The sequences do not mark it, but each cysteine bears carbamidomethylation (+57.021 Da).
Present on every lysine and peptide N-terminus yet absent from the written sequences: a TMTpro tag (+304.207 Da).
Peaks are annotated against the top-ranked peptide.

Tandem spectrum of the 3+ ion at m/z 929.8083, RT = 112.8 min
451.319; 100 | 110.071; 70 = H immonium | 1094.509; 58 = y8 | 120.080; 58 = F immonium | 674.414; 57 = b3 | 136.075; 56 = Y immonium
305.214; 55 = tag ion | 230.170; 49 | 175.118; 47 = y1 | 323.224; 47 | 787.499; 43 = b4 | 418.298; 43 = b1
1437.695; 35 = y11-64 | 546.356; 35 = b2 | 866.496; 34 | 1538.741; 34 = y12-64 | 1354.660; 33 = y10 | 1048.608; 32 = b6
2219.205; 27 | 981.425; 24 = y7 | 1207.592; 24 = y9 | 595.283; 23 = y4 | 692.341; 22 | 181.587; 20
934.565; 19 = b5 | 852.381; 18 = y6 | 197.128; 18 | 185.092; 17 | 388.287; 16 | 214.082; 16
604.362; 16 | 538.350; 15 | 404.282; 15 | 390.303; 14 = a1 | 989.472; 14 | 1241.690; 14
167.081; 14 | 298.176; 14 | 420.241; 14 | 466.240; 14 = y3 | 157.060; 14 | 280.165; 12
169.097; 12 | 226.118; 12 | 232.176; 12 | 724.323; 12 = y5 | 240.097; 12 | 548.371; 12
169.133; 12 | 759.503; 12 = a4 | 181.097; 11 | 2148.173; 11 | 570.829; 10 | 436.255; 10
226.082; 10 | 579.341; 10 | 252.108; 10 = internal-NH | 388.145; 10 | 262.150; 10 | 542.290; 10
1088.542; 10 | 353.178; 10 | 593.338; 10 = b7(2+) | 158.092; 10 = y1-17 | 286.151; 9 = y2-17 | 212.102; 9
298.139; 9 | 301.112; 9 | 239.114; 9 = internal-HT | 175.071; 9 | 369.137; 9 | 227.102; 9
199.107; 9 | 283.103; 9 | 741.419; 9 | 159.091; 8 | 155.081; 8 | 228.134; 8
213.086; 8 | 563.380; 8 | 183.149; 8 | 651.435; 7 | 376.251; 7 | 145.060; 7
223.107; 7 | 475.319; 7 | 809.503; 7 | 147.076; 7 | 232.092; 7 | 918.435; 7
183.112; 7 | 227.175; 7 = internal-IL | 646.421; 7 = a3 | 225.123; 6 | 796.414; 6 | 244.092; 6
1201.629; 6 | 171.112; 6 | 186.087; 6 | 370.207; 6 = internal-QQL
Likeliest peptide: LQQLFNHTM[+15.9949]FILEQEEYQR
How sure: very high
Modifications: oxidation on M9
Molecular formula: C119[13C]7H192N30[15N]2O37S
Theoretical neutral mass: 2786.4022 Da
Share of listed intensity explained: 49%
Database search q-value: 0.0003
Precursor neutral mass: 2786.403 Da
Order not shown by the fragments: T8-M9, Y17-Q18

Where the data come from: Biological source: Mus musculus. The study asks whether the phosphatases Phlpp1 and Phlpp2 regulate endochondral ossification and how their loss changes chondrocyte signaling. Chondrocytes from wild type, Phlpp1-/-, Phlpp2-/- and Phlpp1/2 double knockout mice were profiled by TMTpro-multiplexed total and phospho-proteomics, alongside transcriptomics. Sample details: material: chondrocytes; extract: total protein (unenriched); fraction: 01. The proteins were cleaved with trypsin. Recorded on Orbitrap Fusion Lumos.